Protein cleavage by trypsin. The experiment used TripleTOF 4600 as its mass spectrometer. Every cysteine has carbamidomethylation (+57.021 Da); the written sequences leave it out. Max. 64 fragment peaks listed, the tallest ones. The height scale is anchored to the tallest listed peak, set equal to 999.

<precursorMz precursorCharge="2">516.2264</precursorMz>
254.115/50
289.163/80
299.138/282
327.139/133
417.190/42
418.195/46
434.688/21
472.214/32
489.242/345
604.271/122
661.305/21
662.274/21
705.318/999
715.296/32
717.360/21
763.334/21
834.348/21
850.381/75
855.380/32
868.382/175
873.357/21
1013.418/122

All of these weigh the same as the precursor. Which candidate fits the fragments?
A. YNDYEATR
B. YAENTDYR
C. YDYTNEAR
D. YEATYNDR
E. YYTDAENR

Select E (YYTDAENR).

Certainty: firm
Fragment matches: 289.163 = y2; 299.138 = a2; 327.139 = b2; 472.214 = y4-NH3; 489.242 = y4; 604.271 = y5; 705.318 = y6; 868.382 = y7